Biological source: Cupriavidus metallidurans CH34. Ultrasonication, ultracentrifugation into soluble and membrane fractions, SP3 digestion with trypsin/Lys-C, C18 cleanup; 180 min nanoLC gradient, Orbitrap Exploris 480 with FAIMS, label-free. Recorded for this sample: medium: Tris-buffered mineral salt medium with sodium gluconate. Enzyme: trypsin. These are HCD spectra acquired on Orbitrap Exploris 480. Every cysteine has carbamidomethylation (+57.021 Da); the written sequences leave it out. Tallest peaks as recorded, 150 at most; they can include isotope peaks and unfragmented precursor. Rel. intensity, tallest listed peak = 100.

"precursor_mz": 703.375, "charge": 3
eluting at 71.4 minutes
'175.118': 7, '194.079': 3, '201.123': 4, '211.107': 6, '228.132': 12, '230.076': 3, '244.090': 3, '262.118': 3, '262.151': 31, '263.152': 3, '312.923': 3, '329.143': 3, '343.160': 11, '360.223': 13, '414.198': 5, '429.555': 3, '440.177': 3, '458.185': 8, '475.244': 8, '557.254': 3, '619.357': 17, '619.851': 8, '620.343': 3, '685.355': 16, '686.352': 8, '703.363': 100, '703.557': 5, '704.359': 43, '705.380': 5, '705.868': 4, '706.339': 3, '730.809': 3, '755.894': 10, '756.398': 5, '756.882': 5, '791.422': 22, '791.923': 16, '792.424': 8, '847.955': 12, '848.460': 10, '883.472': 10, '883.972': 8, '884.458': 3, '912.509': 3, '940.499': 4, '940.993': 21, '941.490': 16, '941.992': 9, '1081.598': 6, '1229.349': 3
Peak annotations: y2+ at 262.15, y16++ at 791.42, y19++ at 940.99, y12++ at 619.36, y19++ iso1 at 941.49, y16++ iso1 at 791.92, b2+ at 228.13, y17++ at 847.96, b3+ at 343.16, y18++ at 883.47, y17++ iso1 at 848.46, y15++ at 755.89, y19++ iso2 at 941.99, y16++ iso2 at 792.42, y18++ iso1 at 883.97, y1+ at 175.12, b2-NH3+ at 211.11, y11+ at 1081.60, y14++ at 705.38, y15++ iso1 at 756.40, b4+ at 414.20, int QD at 244.09, y2+ iso1 at 263.15
Plausible peptides:
* VQDALATGN[Deamidated]RPAVGIVAPDSR [firm]
Mods: deamidation on N9 | Source protein: Carbohydrate kinase, PfkB family (Rmet_3069, Q1LIT5) | Residues: 129-149 | Observed mass: 2107.103 Da | Order not shown by the fragments: V1-Q2, G8-N9, P11-D19